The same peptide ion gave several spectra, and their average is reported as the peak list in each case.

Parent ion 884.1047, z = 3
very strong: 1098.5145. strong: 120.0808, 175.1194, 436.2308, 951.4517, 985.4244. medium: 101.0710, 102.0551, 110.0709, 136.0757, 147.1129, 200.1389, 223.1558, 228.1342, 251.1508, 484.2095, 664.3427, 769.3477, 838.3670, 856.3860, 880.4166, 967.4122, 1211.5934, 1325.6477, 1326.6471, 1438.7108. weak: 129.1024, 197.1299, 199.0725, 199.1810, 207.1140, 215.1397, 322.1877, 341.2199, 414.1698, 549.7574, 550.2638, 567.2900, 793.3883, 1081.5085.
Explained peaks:
imm. E	102.0551
imm. H	110.0709
imm. F	120.0808
y1	175.1194
int(IN-28)	200.1389
a2	223.1558
int(IN)	228.1342
b2	251.1508
y2	322.1877
y3	436.2308
b9-18^2	484.2095
b10^2	549.7574
b5-17	550.2638
b5	567.2900
y5	664.3427
b7	769.3477
y6	793.3883
b8-18	838.3670
b8	856.3860
y7	880.4166
y8	951.4517
b9-18	967.4122
b9	985.4244
b10	1098.5145
b11	1211.5934
precursor^2	1325.6477
y11	1326.6471
Proposed sequence: HINTTSDSEILLN[Deamidated]IFASELDNFR
Conf.: 99%
Modifications: deamidation on N13
Calculated monoisotopic mass: 2649.2922 Da
Intensity explained: 83%
Stretches of unproven order: H1-I2, N3-T5, S6-D7, N13-F15, L19-D20

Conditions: organism=Escherichia coli. Which fragmentation method? HCD.